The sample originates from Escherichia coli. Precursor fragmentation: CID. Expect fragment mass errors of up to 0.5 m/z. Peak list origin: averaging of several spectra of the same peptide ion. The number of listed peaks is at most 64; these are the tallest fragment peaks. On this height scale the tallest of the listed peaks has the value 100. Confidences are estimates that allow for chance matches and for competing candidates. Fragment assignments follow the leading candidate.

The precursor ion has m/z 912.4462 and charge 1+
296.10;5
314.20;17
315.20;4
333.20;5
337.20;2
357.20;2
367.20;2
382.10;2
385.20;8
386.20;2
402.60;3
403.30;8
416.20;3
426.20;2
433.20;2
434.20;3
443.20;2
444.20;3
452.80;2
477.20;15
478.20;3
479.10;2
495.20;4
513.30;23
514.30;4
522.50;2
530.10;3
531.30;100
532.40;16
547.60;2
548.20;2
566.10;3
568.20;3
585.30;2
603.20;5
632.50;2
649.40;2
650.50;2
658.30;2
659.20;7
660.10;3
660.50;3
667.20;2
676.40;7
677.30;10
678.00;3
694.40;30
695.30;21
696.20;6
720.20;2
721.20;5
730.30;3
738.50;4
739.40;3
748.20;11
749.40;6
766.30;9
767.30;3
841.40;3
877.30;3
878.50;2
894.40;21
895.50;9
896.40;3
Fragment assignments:
mz,ion
531.30,y5+
694.40,y6+ +Y
766.30,b7+
513.30,y5-H2O+
677.30,b6-H2O+
748.20,b7-H2O+
894.40,prec-H2O+
514.30,y5-H2O+ iso1
532.40,y5+ iso1
767.30,b7+ iso1
Putative peptide: AFYPTDAK
Confidence: 0.99
Molecular formula: C43H61N9O13 | Calculated mass: 911.4389 Da | Share of listed intensity explained: 50% | Bond coverage: 3 of 7 | Protein: Pyruvate dehydrogenase [ubiquinone] (poxB, P07003) | Location: 280-287 | Species: Escherichia coli